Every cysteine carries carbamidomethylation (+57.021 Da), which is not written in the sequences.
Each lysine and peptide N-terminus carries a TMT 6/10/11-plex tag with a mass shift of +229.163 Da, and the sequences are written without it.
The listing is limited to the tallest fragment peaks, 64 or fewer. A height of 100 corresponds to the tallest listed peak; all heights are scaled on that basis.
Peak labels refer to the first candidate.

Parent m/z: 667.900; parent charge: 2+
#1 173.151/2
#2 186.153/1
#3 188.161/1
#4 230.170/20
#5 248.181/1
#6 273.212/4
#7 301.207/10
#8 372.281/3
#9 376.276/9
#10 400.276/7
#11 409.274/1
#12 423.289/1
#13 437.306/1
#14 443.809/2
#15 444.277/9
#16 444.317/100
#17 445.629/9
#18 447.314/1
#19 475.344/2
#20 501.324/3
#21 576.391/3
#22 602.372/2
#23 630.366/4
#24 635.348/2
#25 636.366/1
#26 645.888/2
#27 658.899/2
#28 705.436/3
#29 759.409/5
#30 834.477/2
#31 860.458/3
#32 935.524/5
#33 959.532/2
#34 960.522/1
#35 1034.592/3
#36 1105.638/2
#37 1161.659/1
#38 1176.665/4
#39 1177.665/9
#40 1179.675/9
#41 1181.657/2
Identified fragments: 230.170 = tag ion, 273.212 = a1, 301.207 = b1, 372.281 = a2, 376.276 = y1, 400.276 = b2, 475.344 = y2, 501.324 = b3, 576.391 = y3, 602.372 = a4, 630.366 = b4, 658.899 = parent-H2O++, 705.436 = y4, 759.409 = b5, 834.477 = y5, 860.458 = b6, 935.524 = y6, 959.532 = b7, 1034.592 = y7
First choice: AVTEETVK [near certain, 99%]
Modified residues: only the fixed ones
Formula: C53[13C]8H105N11[15N]2O19
Share of listed intensity explained: 36%
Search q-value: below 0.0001
Source protein: Tryptophan--tRNA ligase, cytoplasmic (Wars1, Q6P7B0)
Species: Rattus norvegicus
Neutral mass: 1333.785 Da
Order not fixed by the main ion series: none

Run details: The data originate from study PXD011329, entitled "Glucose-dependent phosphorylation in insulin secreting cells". In terms of species, the sample is from Rattus norvegicus. Experimental condition: strain: INS-1E; material: cell lysate; medium: Krebs-Ringer bicarbonate HEPES buffer; multiplexed conditions: high glucose 16.7 mM and low glucose 2.5 mM at 5, 30 and 60 min. Cleaved with trypsin. The instrument used was LTQ Orbitrap Elite.